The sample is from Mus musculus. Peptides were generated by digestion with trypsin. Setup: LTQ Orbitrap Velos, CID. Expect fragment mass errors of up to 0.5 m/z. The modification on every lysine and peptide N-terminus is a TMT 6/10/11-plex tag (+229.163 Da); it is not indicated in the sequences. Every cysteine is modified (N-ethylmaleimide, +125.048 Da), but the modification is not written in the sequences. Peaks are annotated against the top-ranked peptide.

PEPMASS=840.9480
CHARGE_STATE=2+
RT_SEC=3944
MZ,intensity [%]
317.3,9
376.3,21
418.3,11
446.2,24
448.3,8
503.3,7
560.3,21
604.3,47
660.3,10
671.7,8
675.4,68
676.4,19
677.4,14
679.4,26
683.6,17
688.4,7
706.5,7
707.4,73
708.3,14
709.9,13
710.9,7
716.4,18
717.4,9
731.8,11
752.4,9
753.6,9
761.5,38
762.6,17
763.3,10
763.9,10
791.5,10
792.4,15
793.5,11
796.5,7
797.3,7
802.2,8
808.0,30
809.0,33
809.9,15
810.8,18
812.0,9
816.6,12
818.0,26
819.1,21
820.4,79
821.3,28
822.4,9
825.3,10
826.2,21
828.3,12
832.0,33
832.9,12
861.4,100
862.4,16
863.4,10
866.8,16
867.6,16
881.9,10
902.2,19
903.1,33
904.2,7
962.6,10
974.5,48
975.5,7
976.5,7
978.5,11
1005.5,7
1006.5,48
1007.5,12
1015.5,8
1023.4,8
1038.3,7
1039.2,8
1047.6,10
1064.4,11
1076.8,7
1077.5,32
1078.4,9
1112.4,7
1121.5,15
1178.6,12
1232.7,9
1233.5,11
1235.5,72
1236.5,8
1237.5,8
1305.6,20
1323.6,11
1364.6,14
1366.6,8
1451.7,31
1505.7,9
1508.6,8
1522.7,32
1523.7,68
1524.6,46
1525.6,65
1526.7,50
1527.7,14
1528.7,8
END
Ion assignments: 376.3 is y1, 604.3 is y2, 675.4 is y3, 861.4 is y4, 974.5 is y5, 1121.5 is y6, 1178.6 is y7, 1235.5 is y8, 1364.6 is y9, 317.3 is b1, 446.2 is b2, 503.3 is b3, 560.3 is b4, 707.4 is b5, 820.4 is b6, 1006.5 is b7, 1077.5 is b8, 1305.6 is b9, 418.3 is a2, 792.4 is a6, 978.5 is a7, 832.0 is p-18(2+), 676.4 is y3 13C, 708.3 is b5 13C, 821.3 is b6 13C, 862.4 is y4 13C, 975.5 is y5 13C, 1007.5 is b7 13C, 1078.4 is b8 13C, 1236.5 is y8 13C
Peptide call: SEGGFIWACK (0.99)
Mods: only the fixed ones; Molecular formula: C72[13C]8H119N15[15N]2O20S; Theoretical neutral mass: 1679.8747 Da; Intensity explained: 45%; Cleavages seen: 9 of 9; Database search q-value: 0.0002; Protein: Isocitrate dehydrogenase [NADP] cytoplasmic (Idh1, O88844); Precursor neutral mass: 1679.881 Da; Residues whose order the peaks leave open: none